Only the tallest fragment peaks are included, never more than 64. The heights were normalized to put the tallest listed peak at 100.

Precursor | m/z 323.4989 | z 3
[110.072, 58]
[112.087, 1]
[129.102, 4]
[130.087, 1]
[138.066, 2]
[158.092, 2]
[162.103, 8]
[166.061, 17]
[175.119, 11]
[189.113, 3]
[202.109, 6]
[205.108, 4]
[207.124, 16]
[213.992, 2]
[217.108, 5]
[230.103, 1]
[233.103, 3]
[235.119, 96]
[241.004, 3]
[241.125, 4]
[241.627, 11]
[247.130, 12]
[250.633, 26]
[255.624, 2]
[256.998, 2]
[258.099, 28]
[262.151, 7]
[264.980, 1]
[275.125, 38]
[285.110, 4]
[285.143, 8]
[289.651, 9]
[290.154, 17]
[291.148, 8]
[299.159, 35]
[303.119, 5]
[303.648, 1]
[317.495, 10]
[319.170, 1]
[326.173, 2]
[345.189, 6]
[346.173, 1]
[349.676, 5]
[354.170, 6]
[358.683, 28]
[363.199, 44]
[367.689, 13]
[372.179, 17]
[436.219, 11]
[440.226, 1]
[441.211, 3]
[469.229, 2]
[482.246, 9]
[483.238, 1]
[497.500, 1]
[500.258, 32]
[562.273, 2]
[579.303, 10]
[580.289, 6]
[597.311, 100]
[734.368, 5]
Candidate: PHHPHTSR (prob. 99%)
Modifications: none; Elemental formula: C41H61N17O11; Monoisotopic mass: 967.4736 Da; Intensity explained: 83%; From protein: Proteasome inhibitor PI31 subunit (PSMF1, Q92530); Residues: 173-180; Protein's organism: Homo sapiens; Precursor neutral mass: 967.475 Da; Stretches of unproven order: none
Peak annotations: 110.07 [immonium H], 112.09 [immonium R-NH3], 158.09 [y1-NH3], 175.12 [y1], 207.12 [a2], 217.11 [b2-H2O], 235.12 [b2], 241.63 [y4-H2O²⁺], 247.13 [internal-HH-CO], 250.63 [y4²⁺], 262.15 [y2], 275.13 [internal-HH], 290.15 [y5-H2O²⁺], 291.15 [y7³⁺], 299.16 [y5²⁺], 303.65 [b5²⁺], 317.50 [precursor-H2O³⁺], 345.19 [y3-H2O], 346.17 [y3-NH3], 354.17 [b6²⁺], 358.68 [y6-H2O²⁺], 363.20 [y3], 367.69 [y6²⁺], 372.18 [b3], 436.22 [y7²⁺], 469.23 [b4], 482.25 [y4-H2O], 500.26 [y4], 579.30 [y5-H2O], 580.29 [y5-NH3], 597.31 [y5], 734.37 [y6]

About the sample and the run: Derived from Homo sapiens. Fragmented using HCD.